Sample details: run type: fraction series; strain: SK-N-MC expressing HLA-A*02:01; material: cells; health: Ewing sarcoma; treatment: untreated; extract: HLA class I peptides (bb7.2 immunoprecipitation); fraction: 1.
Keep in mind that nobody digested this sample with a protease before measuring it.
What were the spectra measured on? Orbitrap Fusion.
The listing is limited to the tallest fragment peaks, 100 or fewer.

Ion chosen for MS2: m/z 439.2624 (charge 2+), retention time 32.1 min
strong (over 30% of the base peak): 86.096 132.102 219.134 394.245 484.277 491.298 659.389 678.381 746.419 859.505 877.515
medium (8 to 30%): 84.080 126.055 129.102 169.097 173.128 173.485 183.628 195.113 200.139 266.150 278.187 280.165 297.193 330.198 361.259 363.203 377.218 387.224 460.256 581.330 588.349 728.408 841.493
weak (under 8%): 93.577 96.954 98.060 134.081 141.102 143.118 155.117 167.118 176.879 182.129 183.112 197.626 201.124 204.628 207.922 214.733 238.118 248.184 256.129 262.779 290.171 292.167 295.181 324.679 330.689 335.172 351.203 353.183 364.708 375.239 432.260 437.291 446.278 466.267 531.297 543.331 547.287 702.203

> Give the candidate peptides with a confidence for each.
KAPPPPASI 99%

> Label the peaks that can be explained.
132.102 → y_1
219.134 → y_2
290.171 → y_3
387.224 → y_4
484.277 → y_5
581.330 → y_6
678.381 → y_7
200.139 → b_2
297.193 → b_3
394.245 → b_4
197.626 → b_4++
491.298 → b_5
588.349 → b_6
659.389 → b_7
330.198 → b_7++
746.419 → b_8
201.124 → y_2-H2O
466.267 → y_5-H2O
182.129 → b_2-H2O
183.112 → b_2-NH3
280.165 → b_3-NH3
377.218 → b_4-NH3
728.408 → b_8-H2O
364.708 → b_8-H2O++
877.515 → prec
141.102 → internal AP-CO
167.118 → internal PP-CO
169.097 → internal AP
195.113 → internal PP
238.118 → internal PAS-H2O
256.129 → internal PAS
266.150 → internal APP
292.167 → internal PPP
353.183 → internal PPAS
363.203 → internal APPP
460.256 → internal PPPPA
547.287 → internal PPPPAS
84.080 → Imm-K-NH3
86.096 → Imm-L/I